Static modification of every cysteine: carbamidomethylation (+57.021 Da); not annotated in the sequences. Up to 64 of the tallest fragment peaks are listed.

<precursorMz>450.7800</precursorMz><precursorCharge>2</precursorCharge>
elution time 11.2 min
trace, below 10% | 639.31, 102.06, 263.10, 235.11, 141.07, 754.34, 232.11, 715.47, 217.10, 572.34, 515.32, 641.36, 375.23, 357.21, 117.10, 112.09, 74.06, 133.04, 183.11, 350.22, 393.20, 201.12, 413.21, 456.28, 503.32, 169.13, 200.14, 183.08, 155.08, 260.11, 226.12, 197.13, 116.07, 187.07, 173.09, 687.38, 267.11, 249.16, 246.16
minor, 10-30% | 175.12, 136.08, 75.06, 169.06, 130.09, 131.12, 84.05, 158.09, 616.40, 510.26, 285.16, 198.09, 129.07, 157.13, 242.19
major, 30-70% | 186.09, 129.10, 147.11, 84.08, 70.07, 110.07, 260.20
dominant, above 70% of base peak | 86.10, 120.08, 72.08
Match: GQVLKDLK
ID confidence: 99%
Modified residues: none | Chemical formula: C40H73N11O12 | Monoisotopic mass: 899.5440 Da | Precursor error: +1.6 ppm | Share of listed intensity explained: 54% | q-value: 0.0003 | Protein's organism: Bos taurus | Precursor neutral mass: 899.545 Da
Ion assignments: V immonium (72.08); Q-NH3 immonium (84.05); K-NH3 immonium (84.08); L/I immonium (86.10); y1-H2O+ (129.10); y1-NH3+ (130.09); y1+ (147.11); a2+ (158.09); b2-NH3+ (169.06); b2+ (186.09); y2-H2O+ (242.19); y2+ (260.20); b3+ (285.16); y3-H2O+ (357.21); y3+ (375.23); int. VLKD (456.28); y4+ (503.32); y5+ (616.40); b6+ (641.36); y6+ (715.47)

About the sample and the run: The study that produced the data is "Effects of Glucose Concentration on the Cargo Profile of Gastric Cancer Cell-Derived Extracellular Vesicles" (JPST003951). In terms of species, the sample is from Mus musculus. Conditions of this sample: strain: GAN-KP gastric cancer cells; material: extracellular vesicles from conditioned medium. The digestion used trypsin. Measured on Q Exactive.